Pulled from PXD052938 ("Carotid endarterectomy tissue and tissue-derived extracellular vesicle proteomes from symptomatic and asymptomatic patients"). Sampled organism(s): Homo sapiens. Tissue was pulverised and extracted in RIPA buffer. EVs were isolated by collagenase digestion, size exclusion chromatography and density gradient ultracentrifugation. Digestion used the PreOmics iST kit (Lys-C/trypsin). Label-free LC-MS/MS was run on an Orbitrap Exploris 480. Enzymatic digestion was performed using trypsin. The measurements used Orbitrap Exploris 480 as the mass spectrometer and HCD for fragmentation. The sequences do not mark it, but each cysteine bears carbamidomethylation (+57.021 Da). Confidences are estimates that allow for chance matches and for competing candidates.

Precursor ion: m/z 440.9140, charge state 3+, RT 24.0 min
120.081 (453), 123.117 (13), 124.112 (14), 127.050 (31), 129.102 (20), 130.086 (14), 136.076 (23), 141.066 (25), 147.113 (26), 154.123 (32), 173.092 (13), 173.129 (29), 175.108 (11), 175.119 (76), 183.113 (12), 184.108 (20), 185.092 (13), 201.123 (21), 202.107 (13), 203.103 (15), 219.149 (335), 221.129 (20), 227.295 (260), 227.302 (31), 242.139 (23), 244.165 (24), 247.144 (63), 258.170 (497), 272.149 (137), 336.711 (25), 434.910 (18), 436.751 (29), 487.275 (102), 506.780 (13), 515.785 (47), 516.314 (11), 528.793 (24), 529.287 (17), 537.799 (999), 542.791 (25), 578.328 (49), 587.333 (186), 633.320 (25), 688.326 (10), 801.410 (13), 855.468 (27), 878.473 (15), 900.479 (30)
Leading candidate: FVTTAEREIVR
ID confidence: 99%
Formula: C58H97N17O18
Theoretical neutral mass: 1319.7197 Da
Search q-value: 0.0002
Precursor neutral mass: 1319.720 Da
Order not shown by the fragments: A5-E6, E8-V10
Peak identities: 175.12 (y(1)), 516.31 (y(4)), 336.71 (y(5)++), 436.75 (y(7)++), 487.28 (y(8)++), 537.80 (y(9)++), 587.33 (y(10)++), 247.14 (b(2)), 855.47 (y(7)-NH3), 528.79 (y(9)-H2O++), 529.29 (y(9)-NH3++), 578.33 (y(10)-H2O++), 219.15 (a(2)), 434.91 (p-H2O+++), 173.09 (int TA), 173.13 (int VT-CO), 175.11 (int TT-CO), 183.11 (int VT-H2O), 185.09 (int TT-H2O), 201.12 (int VT), 203.10 (int TT), 120.08 (immonium F)